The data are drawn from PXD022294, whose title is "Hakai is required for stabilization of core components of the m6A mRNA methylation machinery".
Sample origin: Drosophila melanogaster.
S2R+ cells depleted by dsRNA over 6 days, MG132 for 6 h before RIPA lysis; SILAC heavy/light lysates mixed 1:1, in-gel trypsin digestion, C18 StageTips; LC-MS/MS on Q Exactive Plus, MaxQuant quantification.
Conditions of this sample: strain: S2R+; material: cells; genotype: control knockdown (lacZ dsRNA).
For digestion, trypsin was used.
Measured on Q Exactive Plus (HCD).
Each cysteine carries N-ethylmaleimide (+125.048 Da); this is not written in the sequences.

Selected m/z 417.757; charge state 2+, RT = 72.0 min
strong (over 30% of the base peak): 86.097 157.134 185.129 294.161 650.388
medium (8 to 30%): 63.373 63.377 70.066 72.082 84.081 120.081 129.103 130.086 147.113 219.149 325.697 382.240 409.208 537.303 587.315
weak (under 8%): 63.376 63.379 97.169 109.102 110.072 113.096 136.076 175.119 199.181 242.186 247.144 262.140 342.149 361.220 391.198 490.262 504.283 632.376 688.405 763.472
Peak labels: 147.113 is y1; 262.140 is y2; 409.208 is y3; 537.303 is y4; 650.388 is y5; 325.697 is y5 2+; 763.472 is y6; 382.240 is y6 2+; 185.129 is b2; 688.405 is b6; 129.103 is y1-H2O; 130.086 is y1-NH3; 391.198 is y3-H2O; 632.376 is y5-H2O; 157.134 is a2; 242.186 is int. LK; 504.283 is int. LKFD; 84.081 is imm K-NH3; 86.097 is imm L/I; 120.081 is imm F
Putative peptide: AILKFDK (99%)
Modifications: none; Theoretical neutral mass: 833.5011 Da; Explained intensity: 70%; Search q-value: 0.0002; Protein: tRNA (cytosine(34)-C(5))-methyltransferase (Nsun2, Q9W4M9); Location: 260-266; Taxon: Drosophila melanogaster; Observed mass: 833.499 Da; Order taken from the database: none